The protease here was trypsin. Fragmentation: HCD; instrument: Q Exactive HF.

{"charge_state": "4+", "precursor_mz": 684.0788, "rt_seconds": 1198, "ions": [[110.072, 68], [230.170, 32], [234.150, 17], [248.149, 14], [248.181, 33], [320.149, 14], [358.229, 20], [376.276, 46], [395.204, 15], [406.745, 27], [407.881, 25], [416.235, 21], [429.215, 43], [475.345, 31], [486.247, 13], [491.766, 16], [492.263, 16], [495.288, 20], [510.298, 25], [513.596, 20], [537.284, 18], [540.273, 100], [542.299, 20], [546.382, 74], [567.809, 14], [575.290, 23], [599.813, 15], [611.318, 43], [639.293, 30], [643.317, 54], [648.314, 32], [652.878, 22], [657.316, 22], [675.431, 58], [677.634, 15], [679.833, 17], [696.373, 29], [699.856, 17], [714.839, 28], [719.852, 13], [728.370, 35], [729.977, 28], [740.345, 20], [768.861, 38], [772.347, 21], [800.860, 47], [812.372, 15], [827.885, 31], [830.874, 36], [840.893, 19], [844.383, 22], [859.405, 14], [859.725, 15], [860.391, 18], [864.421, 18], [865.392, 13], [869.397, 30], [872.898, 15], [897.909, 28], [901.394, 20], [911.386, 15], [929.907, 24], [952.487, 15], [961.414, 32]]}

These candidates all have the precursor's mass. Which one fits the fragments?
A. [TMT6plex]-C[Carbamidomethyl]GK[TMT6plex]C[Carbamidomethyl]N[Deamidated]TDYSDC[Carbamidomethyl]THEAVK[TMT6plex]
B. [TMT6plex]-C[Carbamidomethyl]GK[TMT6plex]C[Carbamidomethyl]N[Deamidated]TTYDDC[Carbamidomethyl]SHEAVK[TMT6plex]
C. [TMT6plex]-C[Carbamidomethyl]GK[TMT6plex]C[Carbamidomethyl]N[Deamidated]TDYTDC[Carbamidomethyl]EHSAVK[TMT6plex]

Candidate A. In terms of matched b and y ions, the counts are 13 for A, 9 for B and 8 for C.

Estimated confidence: almost certain
Annotated peaks: 376.276 [y1], 475.345 [y2], 546.382 [y3], 675.431 [y4], 406.745 [y5 2+], 537.284 [y7 2+], 719.852 [y10 2+], 827.885 [y12 2+], 540.273 [b5 2+], 648.314 [b7 2+], 830.874 [b10 2+], 961.414 [b12 2+], 729.977 [b14 3+], 429.215 [b2-H2O], 110.072 [immonium H], 230.170 [tag ion]